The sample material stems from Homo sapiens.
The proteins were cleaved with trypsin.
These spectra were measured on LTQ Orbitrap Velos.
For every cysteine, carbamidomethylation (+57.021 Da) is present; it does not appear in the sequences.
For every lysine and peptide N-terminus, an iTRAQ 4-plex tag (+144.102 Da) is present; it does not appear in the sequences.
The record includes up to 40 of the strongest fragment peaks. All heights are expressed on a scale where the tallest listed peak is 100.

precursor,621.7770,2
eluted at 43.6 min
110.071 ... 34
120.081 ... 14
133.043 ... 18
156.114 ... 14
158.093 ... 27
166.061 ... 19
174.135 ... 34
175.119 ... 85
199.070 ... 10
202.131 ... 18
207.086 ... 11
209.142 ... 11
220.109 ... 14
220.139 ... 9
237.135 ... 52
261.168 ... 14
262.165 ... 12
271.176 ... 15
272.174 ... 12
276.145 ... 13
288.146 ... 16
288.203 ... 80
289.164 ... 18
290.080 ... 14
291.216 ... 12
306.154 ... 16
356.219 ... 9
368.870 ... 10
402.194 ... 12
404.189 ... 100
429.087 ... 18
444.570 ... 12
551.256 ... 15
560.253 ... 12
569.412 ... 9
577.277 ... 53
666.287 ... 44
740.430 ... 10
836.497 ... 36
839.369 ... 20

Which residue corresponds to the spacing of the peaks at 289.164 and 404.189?
The spacing comes out at 115.025. That corresponds to aspartate (D), residue mass 115.027.

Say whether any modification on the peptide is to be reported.
No reportable modification.

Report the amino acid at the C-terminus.
Arginine, i.e. R.

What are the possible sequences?
GSDFDCELR
How sure: very likely, 90%

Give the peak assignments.
120.081 is imm. F, 133.043 is imm. C(cam), 158.093 is y1-NH3, 174.135 is a1, 175.119 is y1, 202.131 is b1, 261.168 is a2, 271.176 is y2-NH3, 288.203 is y2, 289.164 is b2, 290.080 is internal CE, 404.189 is b3, 551.256 is b4, 560.253 is y4-NH3, 577.277 is y4, 666.287 is b5, 839.369 is y6